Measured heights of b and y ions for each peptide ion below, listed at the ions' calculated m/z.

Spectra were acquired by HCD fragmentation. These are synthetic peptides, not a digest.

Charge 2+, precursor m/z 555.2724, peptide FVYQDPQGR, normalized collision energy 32
175.119	6	y1
232.140	3	y2
247.144	21	b2
410.207	1	b3
432.204	3	y7^2+
457.252	100	y4
572.279	27	y5
653.293	1	b5
700.337	27	y6
863.401	74	y7
962.469	7	y8

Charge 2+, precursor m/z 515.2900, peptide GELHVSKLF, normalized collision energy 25
166.086	100	y1
187.071	23	b2
279.170	44	y2
300.155	5	b3
365.716	66	y6^2+
376.208	22	b7^2+
407.265	5	y3
422.258	85	y7^2+
432.751	99	b8^2+
437.214	43	b4
494.297	30	y4
593.366	38	y5
623.315	16	b6
730.425	36	y6
751.410	63	b7
843.509	10	y7
864.494	47	b8

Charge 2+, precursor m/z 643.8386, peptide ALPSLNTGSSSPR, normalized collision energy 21
185.128	3	b2
551.778	100	y11^2+
590.289	1	y6
691.337	1	y7
805.380	3	y8
1102.549	5	y11

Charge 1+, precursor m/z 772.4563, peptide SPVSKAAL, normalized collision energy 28
185.092	7	b2
284.160	29	b3
371.193	31	b4
402.271	18	y4
489.303	38	y5
499.287	59	b5
570.325	100	b6
588.372	3	y6
641.362	91	b7
685.424	4	y7

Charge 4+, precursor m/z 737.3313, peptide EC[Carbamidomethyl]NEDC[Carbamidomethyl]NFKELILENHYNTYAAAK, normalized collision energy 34
147.113	99	y1
218.150	100	y2
289.187	70	y3
290.081	33	b2
360.224	43	y4
404.123	6	b3
519.754	40	y9^2+
523.287	21	y5
576.775	41	y10^2+
624.335	24	y6
626.663	9	y16^3+
641.297	27	y11^2+
648.193	13	b5
675.686	3	y17^3+
697.839	72	y12^2+
713.701	5	y18^3+
738.378	96	y7
754.381	39	y13^2+
767.044	29	y19^3+
805.386	21	y20^3+
810.923	29	y14^2+
848.401	12	y21^3+
875.444	42	y15^2+
886.415	13	y22^3+
901.441	78	y8
939.491	23	y16^2+
1013.026	8	y17^2+
1038.500	25	y9
1070.047	6	y18^2+
1152.543	23	y10
1207.576	3	y20^2+
1212.515	3	b19^2+
1281.586	22	y11
1394.670	19	y12
1507.754	4	y13

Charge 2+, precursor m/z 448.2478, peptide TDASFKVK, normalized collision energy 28
147.113	19	y1
217.082	70	b2
246.181	7	y2
288.119	11	b3
304.692	2	y5^2+
340.211	14	y6^2+
374.276	8	y3
375.151	2	b4
397.724	16	y7^2+
521.345	18	y4
522.219	1	b5
608.377	47	y5
650.314	2	b6
679.414	100	y6
749.383	9	b7
794.441	34	y7

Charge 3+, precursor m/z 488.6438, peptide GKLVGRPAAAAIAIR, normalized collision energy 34
175.119	8	y1
186.124	19	b2
299.208	6	b3
359.240	3	y3
398.276	1	b4
427.266	3	y9^2+
472.324	3	y4
496.804	2	b11^2+
533.828	25	y11^2+
543.361	3	y5
583.362	59	y12^2+
614.398	2	y6
639.904	100	y13^2+
645.406	1	b14^2+
685.436	2	y7
853.525	14	y9
992.600	1	b11

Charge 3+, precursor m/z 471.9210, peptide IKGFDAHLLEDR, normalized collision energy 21
175.119	2	y1
242.186	8	b2
290.146	3	y2
385.203	6	b7^2+
391.711	2	y6^2+
419.188	3	y3
427.230	19	y7^2+
441.745	3	b8^2+
484.743	2	y8^2+
532.273	8	y4
558.278	3	y9^2+
561.303	8	b5
586.788	100	y10^2+
620.322	2	b11^2+
645.357	8	y5
650.836	25	y11^2+
769.399	3	b7
782.416	2	y6

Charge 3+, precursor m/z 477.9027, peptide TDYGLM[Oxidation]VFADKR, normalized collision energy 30
175.119	34	y1
217.082	68	b2
303.214	100	y2
318.677	12	y5^2+
418.241	20	y3
441.729	45	y7^2+
489.278	36	y4
498.271	26	y8^2+
526.781	89	y9^2+
550.251	4	b5
608.313	95	y10^2+
636.346	92	y5
665.827	24	y11^2+
735.415	66	y6
796.355	3	b7
882.450	29	y7
1052.556	4	y9

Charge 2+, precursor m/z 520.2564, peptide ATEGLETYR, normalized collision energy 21
173.092	80	b2
175.119	7	y1
302.135	10	b3
338.182	16	y2
341.182	2	y5^2+
359.156	13	b4
434.214	59	y7^2+
439.230	40	y3
472.240	20	b5
484.738	48	y8^2+
568.273	80	y4
601.283	6	b6
681.357	21	y5
702.330	2	b7
738.378	99	y6
867.421	100	y7
968.468	3	y8

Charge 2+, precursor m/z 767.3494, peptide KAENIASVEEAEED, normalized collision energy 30
134.045	70	y1
200.139	8	b2
263.087	84	y2
329.182	16	b3
392.130	22	y3
443.225	8	b4
463.167	16	y4
471.748	35	b9^2+
536.269	54	b10^2+
556.309	68	b5
571.788	19	b11^2+
592.210	8	y5
627.346	70	b6
636.309	5	b12^2+
714.378	43	b7
721.252	14	y6
813.446	100	b8
942.489	97	b9
1071.532	89	b10
1142.569	68	b11
1271.611	73	b12

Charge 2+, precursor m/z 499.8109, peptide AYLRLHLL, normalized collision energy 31
132.102	4	y1
235.108	10	b2
245.186	25	y2
377.722	86	b6^2+
382.245	6	y3
382.761	3	y6^2+
434.264	28	b7^2+
464.292	7	y7^2+
495.329	2	y4
504.293	11	b4
617.377	13	b5
651.430	11	y5
754.436	100	b6
764.514	27	y6
867.520	3	b7
927.577	5	y7

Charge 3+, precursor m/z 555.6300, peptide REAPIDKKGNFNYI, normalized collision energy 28
132.102	19	y1
227.624	9	b4^2+
284.166	2	b5^2+
286.151	2	b2
295.165	34	y2
341.680	2	b6^2+
357.188	30	b3
454.241	9	b4
469.775	4	b8^2+
492.269	6	y8^2+
498.285	2	b9^2+
549.783	2	y9^2+
555.307	25	b10^2+
567.325	11	b5
628.841	19	b11^2+
654.851	3	y11^2+
682.352	24	b6
685.862	100	b12^2+
690.370	1	y12^2+
767.394	53	b13^2+
810.447	3	b7
855.436	2	y7
1098.558	1	y9